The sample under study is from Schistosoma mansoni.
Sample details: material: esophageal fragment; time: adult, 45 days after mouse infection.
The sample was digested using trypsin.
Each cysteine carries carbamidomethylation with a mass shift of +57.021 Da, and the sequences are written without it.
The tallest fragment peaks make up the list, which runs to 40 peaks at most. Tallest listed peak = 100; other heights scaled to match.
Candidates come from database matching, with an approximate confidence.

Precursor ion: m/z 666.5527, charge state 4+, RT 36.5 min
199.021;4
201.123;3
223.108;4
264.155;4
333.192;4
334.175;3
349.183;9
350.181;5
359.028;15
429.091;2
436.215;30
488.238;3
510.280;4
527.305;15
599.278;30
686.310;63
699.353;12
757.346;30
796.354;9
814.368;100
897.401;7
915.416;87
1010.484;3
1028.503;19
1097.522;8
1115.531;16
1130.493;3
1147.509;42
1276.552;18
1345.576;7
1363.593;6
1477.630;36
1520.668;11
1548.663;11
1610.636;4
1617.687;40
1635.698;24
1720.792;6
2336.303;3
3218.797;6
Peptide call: RRVDGDFEGDESNASLTGASYSSSR [confident]
PTMs: none
Elemental formula: C107H167N35O45
Monoisotopic mass: 2662.1855 Da
Cleavages seen: 16 of 24
Neutral mass: 2662.182 Da
Fragment ions:
m/z 201.123: internal SL
m/z 264.155: b4++
m/z 349.183: y3
m/z 350.181: b6++
m/z 436.215: y4
m/z 488.238: b8++
m/z 510.280: b4-NH3
m/z 527.305: b4
m/z 599.278: y5
m/z 686.310: y6
m/z 699.353: b6
m/z 757.346: y7
m/z 796.354: y8-H2O
m/z 814.368: y8
m/z 897.401: y9-H2O
m/z 915.416: y9
m/z 1010.484: y10-H2O
m/z 1028.503: y10
m/z 1097.522: y11-H2O
m/z 1115.531: y11
m/z 1130.493: b10-NH3
m/z 1147.509: b10
m/z 1276.552: b11
m/z 1345.576: b12-H2O
m/z 1363.593: b12
m/z 1477.630: b13
m/z 1520.668: a14
m/z 1548.663: b14
m/z 1617.687: b15-H2O
m/z 1635.698: b15